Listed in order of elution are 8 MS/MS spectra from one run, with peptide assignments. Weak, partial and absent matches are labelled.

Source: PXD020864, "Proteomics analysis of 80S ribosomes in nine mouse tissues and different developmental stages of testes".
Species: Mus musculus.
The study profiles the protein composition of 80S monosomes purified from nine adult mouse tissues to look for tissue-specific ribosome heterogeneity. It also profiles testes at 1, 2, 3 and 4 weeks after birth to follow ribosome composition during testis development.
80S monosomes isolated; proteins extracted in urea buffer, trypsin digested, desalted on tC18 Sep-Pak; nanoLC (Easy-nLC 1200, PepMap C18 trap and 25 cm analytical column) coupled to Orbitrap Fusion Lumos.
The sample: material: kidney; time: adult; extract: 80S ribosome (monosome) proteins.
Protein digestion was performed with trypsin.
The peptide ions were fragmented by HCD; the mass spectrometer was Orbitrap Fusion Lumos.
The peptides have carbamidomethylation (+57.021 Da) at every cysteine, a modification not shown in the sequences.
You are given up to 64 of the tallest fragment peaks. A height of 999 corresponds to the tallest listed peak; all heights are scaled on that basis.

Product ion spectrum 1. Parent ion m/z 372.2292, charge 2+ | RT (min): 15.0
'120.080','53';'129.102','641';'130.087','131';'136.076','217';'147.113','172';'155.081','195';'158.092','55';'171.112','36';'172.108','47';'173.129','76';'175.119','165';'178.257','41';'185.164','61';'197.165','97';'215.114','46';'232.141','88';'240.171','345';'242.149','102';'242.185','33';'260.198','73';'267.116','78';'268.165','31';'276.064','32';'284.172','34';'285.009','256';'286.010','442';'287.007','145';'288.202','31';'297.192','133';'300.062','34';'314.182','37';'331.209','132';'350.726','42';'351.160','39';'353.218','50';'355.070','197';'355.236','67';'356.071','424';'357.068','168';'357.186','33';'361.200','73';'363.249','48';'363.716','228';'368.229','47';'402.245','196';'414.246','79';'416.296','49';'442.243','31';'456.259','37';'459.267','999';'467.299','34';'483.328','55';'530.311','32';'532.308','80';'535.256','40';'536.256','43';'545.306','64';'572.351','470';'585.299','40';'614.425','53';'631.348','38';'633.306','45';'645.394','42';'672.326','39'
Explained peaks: y1-NH3+ = 158.09; b1+ = 172.11; y1+ = 175.12; y2-NH3+ = 215.11; y2+ = 232.14; int. IGA = 242.15; b2-NH3+ = 268.17; y3-NH3+ = 314.18; y3+ = 331.21; precursor-NH3++ = 363.72; y4+ = 402.25; y5-NH3+ = 442.24; y5+ = 459.27; y6+ = 572.35
Interpretation: [Carbamyl]-KIGAVGR - fairly high, 90%
Cleavages seen: 6 of 6; Taxon: Mus musculus

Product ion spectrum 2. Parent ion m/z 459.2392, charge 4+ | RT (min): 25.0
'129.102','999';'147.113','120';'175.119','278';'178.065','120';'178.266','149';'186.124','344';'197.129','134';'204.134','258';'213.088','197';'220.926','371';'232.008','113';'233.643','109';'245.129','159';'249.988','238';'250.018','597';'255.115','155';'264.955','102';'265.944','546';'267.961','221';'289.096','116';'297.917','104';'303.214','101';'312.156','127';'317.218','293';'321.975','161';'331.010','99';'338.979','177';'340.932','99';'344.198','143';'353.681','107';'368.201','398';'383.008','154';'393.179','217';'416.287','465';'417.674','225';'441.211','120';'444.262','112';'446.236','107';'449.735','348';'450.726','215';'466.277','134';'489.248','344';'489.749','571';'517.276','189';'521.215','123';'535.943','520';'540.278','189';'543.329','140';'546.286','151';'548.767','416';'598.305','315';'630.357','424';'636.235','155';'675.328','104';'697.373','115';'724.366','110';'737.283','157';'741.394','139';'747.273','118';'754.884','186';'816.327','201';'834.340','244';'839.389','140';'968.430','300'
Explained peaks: y1+ = 175.12; y3++ = 233.64; y2+ = 303.21; int. PDV = 312.16; y5-H2O++ = 353.68; b4+ = 441.21; y3+ = 466.28; y13+++ = 535.94; b5+ = 540.28; y8++ = 548.77; y9++ = 598.31; y11++ = 697.37; y5+ = 724.37; y12++ = 754.88; y6+ = 839.39; y7+ = 968.43
Interpretation: [Carbamyl]-GKPDVVVKEDEEYKR - low, 45%; GK[Carbamyl]PDVVVKEDEEYKR - very low, 30%
Localization is not certain.

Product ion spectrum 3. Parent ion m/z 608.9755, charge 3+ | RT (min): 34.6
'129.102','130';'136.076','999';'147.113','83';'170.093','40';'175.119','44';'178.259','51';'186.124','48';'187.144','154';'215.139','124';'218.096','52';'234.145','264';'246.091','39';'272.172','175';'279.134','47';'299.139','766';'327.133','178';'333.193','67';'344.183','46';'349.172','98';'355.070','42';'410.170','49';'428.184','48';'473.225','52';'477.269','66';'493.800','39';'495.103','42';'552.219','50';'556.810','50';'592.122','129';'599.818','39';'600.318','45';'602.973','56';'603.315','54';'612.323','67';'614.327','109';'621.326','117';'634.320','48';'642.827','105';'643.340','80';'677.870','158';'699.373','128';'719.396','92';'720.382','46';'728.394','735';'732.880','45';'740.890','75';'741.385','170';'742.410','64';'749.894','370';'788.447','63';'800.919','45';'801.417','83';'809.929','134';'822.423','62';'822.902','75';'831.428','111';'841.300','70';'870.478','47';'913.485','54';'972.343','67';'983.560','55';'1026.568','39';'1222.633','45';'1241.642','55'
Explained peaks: nothing assigned
Interpretation: unidentified

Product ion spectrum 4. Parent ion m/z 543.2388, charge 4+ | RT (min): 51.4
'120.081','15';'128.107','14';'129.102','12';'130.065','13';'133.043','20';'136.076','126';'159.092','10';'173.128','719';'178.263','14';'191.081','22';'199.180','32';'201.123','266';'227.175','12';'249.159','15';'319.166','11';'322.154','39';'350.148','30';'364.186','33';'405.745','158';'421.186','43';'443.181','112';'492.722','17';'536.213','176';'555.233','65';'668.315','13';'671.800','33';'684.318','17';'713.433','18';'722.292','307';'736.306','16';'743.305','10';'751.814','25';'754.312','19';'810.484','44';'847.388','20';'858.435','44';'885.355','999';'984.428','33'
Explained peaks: imm C(cam) = 133.04; imm Y = 136.08; imm W = 159.09; int. YW-CO = 322.15; int. YW = 350.15; b8++ = 443.18; y7++ = 492.72; b5+ = 555.23; b6+ = 668.32; y11++ = 671.80; y5+ = 684.32; y12-NH3++ = 743.31; y12++ = 751.81; y6+ = 847.39; b8+ = 885.36; y7+ = 984.43
Interpretation: [Carbamyl]-MHSVGICGSDVHYWEHGR - very low, 35%

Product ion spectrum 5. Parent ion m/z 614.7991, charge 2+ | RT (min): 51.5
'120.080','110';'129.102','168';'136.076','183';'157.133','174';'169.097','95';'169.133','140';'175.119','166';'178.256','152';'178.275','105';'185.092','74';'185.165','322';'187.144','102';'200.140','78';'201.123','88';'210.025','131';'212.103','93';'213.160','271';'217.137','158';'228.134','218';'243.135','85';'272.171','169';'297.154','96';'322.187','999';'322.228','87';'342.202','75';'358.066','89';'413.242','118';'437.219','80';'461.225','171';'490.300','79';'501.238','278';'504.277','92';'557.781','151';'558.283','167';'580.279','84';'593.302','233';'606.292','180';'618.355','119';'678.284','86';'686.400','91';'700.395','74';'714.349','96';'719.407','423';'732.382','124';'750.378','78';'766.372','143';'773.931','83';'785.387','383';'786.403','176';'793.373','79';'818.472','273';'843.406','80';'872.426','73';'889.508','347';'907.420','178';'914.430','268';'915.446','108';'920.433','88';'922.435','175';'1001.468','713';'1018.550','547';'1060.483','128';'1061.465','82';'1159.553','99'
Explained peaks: imm F = 120.08; imm Y = 136.08; y1+ = 175.12; a2+ = 200.14; b2+ = 228.13; b3-H2O+ = 297.15; y2+ = 322.19; y3+ = 437.22; b5+ = 501.24; y9++ = 557.78; y9++ isotope = 558.28; precursor-NH3++ = 606.29; y6+ = 785.39; b8+ = 907.42; y7+ = 914.43; y8+ = 1001.47
Interpretation: [Carbamyl]-AISEGYKDFR - fairly high, 85%
Cleavages seen: 8 of 9; Taxon: Mus musculus

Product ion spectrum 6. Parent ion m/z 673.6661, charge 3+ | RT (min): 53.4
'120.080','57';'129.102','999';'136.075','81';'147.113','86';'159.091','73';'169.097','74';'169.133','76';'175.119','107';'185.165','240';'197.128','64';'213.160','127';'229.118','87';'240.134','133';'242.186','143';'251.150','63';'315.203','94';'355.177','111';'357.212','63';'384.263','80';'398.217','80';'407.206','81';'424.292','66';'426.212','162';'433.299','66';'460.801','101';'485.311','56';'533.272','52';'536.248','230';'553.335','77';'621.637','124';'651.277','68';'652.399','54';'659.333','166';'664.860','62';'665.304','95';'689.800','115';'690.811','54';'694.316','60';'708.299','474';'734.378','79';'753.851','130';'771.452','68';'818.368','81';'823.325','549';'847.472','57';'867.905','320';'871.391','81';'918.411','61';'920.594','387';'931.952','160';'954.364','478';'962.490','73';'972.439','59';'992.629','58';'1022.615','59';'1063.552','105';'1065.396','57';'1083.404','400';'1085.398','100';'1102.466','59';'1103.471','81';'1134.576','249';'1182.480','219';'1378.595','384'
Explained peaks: a1+ = 129.10; int. PV-CO = 169.13; y1+ = 175.12; int. PV = 197.13; int. VE = 229.12; int. KVE = 357.21; b3+ = 384.26; y3+ = 407.21; int. KPVV = 424.29; int. KVEK = 485.31; y4+ = 536.25; y16+++ = 621.64; y5+ = 651.28; y12++ = 689.80; y6+ = 708.30; y13++ = 753.85; y14++ = 818.37; y7+ = 823.33; y15++ = 867.91; y16++ = 931.95; y8+ = 954.36; y9-H2O+ = 1065.40; y9+ = 1083.40; y10+ = 1182.48; y12+ = 1378.60
Interpretation: [Carbamyl]-IKVEKPVVEMDGDEMTR - fairly high, 85%
Cleavages seen: 14 of 16; Taxon: Mus musculus

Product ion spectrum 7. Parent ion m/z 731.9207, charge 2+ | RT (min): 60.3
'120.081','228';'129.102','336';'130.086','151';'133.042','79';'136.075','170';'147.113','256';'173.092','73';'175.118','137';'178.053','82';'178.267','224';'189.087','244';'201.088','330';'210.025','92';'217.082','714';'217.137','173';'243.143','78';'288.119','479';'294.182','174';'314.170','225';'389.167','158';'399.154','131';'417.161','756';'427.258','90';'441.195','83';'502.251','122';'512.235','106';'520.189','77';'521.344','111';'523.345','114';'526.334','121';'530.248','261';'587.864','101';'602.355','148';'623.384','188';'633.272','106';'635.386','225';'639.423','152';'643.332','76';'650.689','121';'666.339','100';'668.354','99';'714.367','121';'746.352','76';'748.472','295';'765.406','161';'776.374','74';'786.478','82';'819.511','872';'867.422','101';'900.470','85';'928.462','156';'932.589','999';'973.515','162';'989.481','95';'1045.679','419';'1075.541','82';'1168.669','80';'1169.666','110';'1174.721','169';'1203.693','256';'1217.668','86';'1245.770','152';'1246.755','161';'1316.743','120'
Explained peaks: imm F = 120.08; y1-H2O+ = 129.10; y1-NH3+ = 130.09; y1+ = 147.11; int. EA-CO = 173.09; a2+ = 189.09; int. EA = 201.09; b2+ = 217.08; b3+ = 288.12; y2+ = 294.18; int. AEI = 314.17; a4+ = 389.17; b4-H2O+ = 399.15; b4+ = 417.16; int. AEIL = 427.26; a5+ = 502.25; b5-H2O+ = 512.24; y4+ = 521.34; y9++ = 523.35; b5+ = 530.25; y10++ = 587.86; y11++ = 623.38; y5+ = 635.39; b6+ = 643.33; b7+ = 714.37; y6+ = 748.47; y7+ = 819.51; y8+ = 932.59; y9+ = 1045.68; b11+ = 1168.67; b11+ isotope = 1169.67; y10+ = 1174.72; y11+ = 1245.77
Interpretation: SEAEILAINKVFK picked at isotope +1 - high, 99%
Cleavages seen: 10 of 12; Taxon: Mus musculus

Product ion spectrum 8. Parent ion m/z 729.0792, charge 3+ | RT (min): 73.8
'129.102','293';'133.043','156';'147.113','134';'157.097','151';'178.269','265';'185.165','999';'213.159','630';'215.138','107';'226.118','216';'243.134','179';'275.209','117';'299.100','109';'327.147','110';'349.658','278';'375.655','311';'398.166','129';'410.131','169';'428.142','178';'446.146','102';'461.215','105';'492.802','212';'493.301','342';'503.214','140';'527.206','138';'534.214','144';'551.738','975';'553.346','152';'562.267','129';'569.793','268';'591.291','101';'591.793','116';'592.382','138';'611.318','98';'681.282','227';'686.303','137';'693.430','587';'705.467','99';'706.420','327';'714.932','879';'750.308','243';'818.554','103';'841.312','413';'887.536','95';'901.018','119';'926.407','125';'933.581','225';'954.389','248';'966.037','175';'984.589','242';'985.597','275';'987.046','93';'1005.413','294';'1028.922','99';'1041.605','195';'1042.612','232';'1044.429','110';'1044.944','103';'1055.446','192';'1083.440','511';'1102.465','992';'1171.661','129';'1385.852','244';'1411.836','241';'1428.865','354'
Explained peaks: y1-H2O+ = 129.10; y1+ = 147.11; a2+ = 185.17; b2+ = 213.16; y2+ = 275.21; y5+ = 592.38; int. PQVK[Carbamyl]D = 611.32; y6+ = 705.47; y12-NH3++ = 706.42; y12++ = 714.93; y7+ = 818.55; y8+ = 933.58; y17++ = 987.05; y12-NH3+ = 1411.84; y12+ = 1428.87
Interpretation: VLEDNSVPQVK[Carbamyl]DIIFAVKK - very low, 35%